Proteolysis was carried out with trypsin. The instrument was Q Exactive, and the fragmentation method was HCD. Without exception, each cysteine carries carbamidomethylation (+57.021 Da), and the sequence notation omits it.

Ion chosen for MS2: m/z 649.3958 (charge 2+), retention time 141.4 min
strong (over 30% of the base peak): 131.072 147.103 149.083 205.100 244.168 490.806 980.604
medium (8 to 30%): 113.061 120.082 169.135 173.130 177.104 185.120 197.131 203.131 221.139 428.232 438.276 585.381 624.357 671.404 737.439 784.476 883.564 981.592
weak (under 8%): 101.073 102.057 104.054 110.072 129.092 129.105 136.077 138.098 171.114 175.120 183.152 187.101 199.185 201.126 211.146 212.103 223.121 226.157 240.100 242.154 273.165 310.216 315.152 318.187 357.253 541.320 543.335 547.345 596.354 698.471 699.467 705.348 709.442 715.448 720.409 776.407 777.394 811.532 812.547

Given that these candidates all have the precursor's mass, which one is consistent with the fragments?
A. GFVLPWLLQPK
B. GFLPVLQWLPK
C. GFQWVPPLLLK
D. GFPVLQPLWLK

B: GFLPVLQWLPK.

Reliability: very strong, 99%
Interpreted peaks:
* 244.168 = y2
* 357.253 = y3
* 543.335 = y4
* 671.404 = y5
* 784.476 = y6
* 883.564 = y7
* 980.604 = y8
* 490.806 = y8++
* 547.345 = y9++
* 205.100 = b2
* 318.187 = b3
* 129.105 = y1-H2O
* 226.157 = y2-H2O
* 737.439 = b7-H2O
* 177.104 = a2
* 310.216 = internal LPV
* 428.232 = internal LQW
* 438.276 = internal PVLQ
* 541.320 = internal LQWL
* 624.357 = internal PVLQW
* 101.073 = Q immonium
* 120.082 = F immonium